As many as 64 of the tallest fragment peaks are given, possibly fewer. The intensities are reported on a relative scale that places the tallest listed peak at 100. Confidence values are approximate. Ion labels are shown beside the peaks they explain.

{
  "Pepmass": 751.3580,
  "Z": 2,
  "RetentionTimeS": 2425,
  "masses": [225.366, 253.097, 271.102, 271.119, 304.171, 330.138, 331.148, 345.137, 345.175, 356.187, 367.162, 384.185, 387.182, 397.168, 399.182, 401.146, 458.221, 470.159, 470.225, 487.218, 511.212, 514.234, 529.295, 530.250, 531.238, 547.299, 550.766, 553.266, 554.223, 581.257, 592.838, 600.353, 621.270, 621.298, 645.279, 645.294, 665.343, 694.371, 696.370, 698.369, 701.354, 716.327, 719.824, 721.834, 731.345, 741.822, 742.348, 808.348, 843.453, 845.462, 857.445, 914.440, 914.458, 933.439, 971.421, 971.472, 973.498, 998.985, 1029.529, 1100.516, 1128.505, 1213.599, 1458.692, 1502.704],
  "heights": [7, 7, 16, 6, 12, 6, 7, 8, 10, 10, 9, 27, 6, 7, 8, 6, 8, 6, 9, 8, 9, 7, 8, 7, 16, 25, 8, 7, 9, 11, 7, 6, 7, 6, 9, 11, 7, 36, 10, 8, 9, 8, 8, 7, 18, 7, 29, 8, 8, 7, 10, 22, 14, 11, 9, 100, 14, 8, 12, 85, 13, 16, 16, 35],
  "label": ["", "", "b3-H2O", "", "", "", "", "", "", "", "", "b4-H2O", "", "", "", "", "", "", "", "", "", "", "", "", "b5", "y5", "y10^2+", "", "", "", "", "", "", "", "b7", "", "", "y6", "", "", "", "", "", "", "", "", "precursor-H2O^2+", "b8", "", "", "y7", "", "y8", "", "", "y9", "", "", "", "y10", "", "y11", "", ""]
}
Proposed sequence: NSSLQ(+0.98)GGYFMIGAR
Posterior probability: 0.99
Not ruled out: none in contention
Elemental formula: C65H100N18O21S
Explained intensity: 46%
From protein: Putative NADH dehydrogenase/NAD(P)H nitroreductase CCNA_00059 (CCNA_00059, B8GXF0)
Taxon: Caulobacter vibrioides
Neutral mass: 1500.701 Da
Order taken from the database: N1-S3, M10-R14

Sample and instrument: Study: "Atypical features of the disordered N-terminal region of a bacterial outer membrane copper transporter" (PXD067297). The sample material stems from Caulobacter vibrioides NA1000. The sample: strain: NA1000; medium: PYE. The protease used was trypsin. Measurements were performed with timsTOF Pro as the instrument.